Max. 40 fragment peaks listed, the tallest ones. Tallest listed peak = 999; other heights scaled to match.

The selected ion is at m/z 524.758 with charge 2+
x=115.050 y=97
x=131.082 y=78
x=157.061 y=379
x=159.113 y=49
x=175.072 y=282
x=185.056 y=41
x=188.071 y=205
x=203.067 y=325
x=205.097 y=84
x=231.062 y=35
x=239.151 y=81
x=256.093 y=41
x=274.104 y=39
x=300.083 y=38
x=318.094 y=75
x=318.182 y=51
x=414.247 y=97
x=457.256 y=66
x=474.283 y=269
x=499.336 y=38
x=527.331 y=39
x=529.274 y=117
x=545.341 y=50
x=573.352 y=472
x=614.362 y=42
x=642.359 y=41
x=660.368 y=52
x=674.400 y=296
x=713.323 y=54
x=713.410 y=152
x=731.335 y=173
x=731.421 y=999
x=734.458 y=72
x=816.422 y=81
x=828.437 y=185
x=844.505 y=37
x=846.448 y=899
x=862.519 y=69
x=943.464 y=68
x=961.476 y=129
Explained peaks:
- 731.421: y6
- 846.448: y7
- 573.352: y4
- 203.067: b2
- 674.400: y5
- 175.072: a2
- 474.283: y3
- 828.437: y7-H2O
- 731.335: b7
- 713.410: y6-H2O
- 961.476: y8
- 414.247: internal-GTVR
- 205.097: y1
- 318.094: b3
- 943.464: y8-H2O
- 457.256: y3-NH3
- 713.323: b7-H2O
- 318.182: y2
- 185.056: b2-H2O
- 256.093: internal-DGT-H2O
- 274.104: internal-DGT
- 300.083: b3-H2O
- 231.062: internal-DD
Candidates:
1. SDDGTVRIW (prob. 98%)
Modifications: none
Calculated mass: 1047.4985 Da
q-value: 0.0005
Observed mass: 1047.501 Da

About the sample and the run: Sample species: Homo sapiens. Measurement was carried out with no protease digestion. Measurements were performed with Orbitrap Fusion as the instrument.